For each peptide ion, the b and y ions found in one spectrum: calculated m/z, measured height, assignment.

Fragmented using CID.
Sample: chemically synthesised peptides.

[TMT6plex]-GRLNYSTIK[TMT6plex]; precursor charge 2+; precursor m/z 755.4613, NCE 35
287.192 4 b1
335.714 1 b4 2+
376.276 98 y1
443.293 19 b2
460.761 2 b6 2+
489.360 30 y2
511.285 12 b7 2+
556.377 6 b3
567.827 8 b8 2+
590.407 22 y3
612.369 8 y8 2+
670.420 32 b4
677.440 100 y4
833.483 12 b5
840.503 23 y5
920.515 9 b6
954.546 25 y6
1021.563 18 b7
1067.630 45 y7
1134.647 59 b8
1223.731 1 y8

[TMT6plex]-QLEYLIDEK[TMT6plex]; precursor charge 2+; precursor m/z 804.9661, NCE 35
358.229 28 b1
376.276 21 y1
471.313 18 b2
505.318 100 y2
600.355 50 b3
620.345 30 y3
626.355 2 y8 2+
733.429 29 y4
763.419 34 b4
846.513 23 y5
876.503 37 b5
989.587 25 b6
1009.577 40 y6
1104.614 86 b7
1138.619 20 y7
1233.656 14 b8
1251.703 30 y8

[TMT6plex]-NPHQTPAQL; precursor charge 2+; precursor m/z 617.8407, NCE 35
260.160 6 y2
331.198 4 y3
344.213 11 b1
353.695 4 b4 2+
397.711 5 y7 2+
404.219 13 b5 2+
428.250 50 y4
441.266 1 b2
446.238 1 y8 2+
452.746 3 b6 2+
488.264 29 b7 2+
529.298 26 y5
552.293 80 b8 2+
578.325 22 b3
657.357 4 y6
706.383 33 b4
807.431 100 b5
891.468 8 y8
975.521 11 b7

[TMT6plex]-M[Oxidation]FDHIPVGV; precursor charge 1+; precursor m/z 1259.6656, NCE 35
621.372 3 y6
639.301 16 b3
776.360 36 b4
889.444 100 b5
986.497 1 b6
1085.565 9 b7
1142.587 4 b8